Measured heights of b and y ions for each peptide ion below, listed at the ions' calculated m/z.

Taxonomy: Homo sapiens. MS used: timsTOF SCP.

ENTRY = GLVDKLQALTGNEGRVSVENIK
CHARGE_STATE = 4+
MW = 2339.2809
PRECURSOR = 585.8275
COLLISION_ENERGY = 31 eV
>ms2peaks
260.197 / 75 (y2)
270.181 / 75 (b3)
374.240 / 35 (y3)
377.727 / 90 (b7++)
385.208 / 24 (b4)
501.291 / 66 (y9++)
513.303 / 31 (b5)
565.812 / 94 (y10++)
602.351 / 18 (y5)
622.833 / 62 (y11++)
626.387 / 6 (b6)
651.344 / 100 (y12++)
701.868 / 51 (y13++)
754.446 / 48 (b7)
758.410 / 74 (y14++)
788.451 / 30 (y7)
793.928 / 38 (y15++)
825.483 / 19 (b8)
857.958 / 67 (y16++)
914.500 / 69 (y17++)
938.567 / 18 (b9)
978.547 / 6 (y18++)

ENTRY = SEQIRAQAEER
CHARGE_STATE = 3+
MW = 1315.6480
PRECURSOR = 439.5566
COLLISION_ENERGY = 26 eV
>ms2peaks
217.082 / 8 (b2)
304.162 / 13 (y2)
345.140 / 14 (b3)
430.223 / 20 (y7++)
433.204 / 28 (y3)
458.225 / 13 (b4)
486.765 / 34 (y8++)
504.241 / 13 (y4)
550.794 / 100 (y9++)
615.315 / 36 (y10++)
632.300 / 17 (y5)
685.363 / 9 (b6)
703.337 / 19 (y6)

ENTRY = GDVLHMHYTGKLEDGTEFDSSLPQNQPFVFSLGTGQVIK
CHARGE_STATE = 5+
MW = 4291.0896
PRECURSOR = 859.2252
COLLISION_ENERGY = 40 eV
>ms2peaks
544.345 / 100 (y5)
645.393 / 21 (y6)
696.898 / 65 (y13++)
702.414 / 95 (y7)
741.364 / 96 (b13++)
790.366 / 44 (b7)
815.499 / 37 (y8)
930.504 / 83 (y17++)
942.433 / 90 (b17++)
1049.599 / 65 (y10)
1073.481 / 54 (b19++)
1148.667 / 35 (y11)
1217.055 / 67 (b22++)

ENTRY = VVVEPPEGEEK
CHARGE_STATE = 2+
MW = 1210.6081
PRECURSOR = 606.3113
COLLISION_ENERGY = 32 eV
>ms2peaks
298.213 / 61 (b3)
427.255 / 74 (b4)
462.219 / 40 (y4)
524.308 / 24 (b5)
591.262 / 60 (y5)
688.315 / 51 (y6)
785.368 / 100 (y7)
914.410 / 73 (y8)
1013.479 / 44 (y9)

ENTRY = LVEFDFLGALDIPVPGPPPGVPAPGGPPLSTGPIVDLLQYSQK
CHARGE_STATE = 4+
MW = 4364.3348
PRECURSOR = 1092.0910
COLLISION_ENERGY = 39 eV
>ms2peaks
362.203 / 64 (y3)
680.877 / 100 (y12++)
864.450 / 46 (b7)
879.493 / 46 (y7)
921.472 / 38 (b8)
957.023 / 74 (y18++)
1034.060 / 22 (y20++)
1293.202 / 46 (y26++)
1303.726 / 48 (y11)

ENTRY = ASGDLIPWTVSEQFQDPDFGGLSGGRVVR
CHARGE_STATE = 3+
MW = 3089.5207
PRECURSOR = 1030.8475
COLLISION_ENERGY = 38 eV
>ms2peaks
444.209 / 100 (b5)
557.293 / 72 (b6)
658.857 / 10 (y13++)
957.559 / 58 (y10)
1040.541 / 71 (b10)
1267.625 / 94 (y23++)
1384.674 / 10 (b13)

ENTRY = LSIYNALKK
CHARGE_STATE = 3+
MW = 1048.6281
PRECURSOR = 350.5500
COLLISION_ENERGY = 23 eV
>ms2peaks
275.208 / 96 (y2)
388.292 / 82 (y3)
459.329 / 100 (y4)
573.372 / 86 (y5)
736.435 / 67 (y6)

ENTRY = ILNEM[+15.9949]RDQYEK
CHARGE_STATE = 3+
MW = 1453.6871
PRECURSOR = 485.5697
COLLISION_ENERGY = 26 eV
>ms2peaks
276.155 / 36 (y2)
419.706 / 47 (y6++)
439.219 / 35 (y3)
493.224 / 39 (y7++)
557.745 / 40 (y8++)
567.277 / 47 (y4)
614.767 / 100 (y9++)
654.798 / 38 (b10++)
671.309 / 96 (y10++)
682.304 / 16 (y5)
838.405 / 25 (y6)

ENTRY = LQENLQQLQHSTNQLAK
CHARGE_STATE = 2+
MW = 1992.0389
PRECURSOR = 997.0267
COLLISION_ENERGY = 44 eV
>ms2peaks
331.234 / 80 (y3)
371.193 / 100 (b3)
459.293 / 83 (y4)
598.320 / 52 (b5)
674.383 / 73 (y6)
898.474 / 43 (y8)
967.521 / 61 (b8)
1026.533 / 85 (y9)

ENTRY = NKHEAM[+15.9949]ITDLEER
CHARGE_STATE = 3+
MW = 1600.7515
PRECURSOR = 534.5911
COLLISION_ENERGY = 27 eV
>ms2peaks
304.162 / 37 (y2)
364.163 / 57 (b6++)
380.204 / 52 (b3)
381.685 / 56 (y6++)
420.705 / 49 (b7++)
433.204 / 45 (y3)
471.229 / 46 (b8++)
509.247 / 59 (b4)
511.745 / 58 (y8++)
528.743 / 67 (b9++)
546.288 / 71 (y4)
547.263 / 70 (y9++)
580.284 / 23 (b5)
649.806 / 62 (b11++)
661.315 / 95 (y5)
680.314 / 43 (y11++)
727.319 / 100 (b6)
744.362 / 45 (y12++)
762.363 / 65 (y6)
840.403 / 35 (b7)
875.447 / 22 (y7)
1022.482 / 12 (y8)
1056.478 / 38 (b9)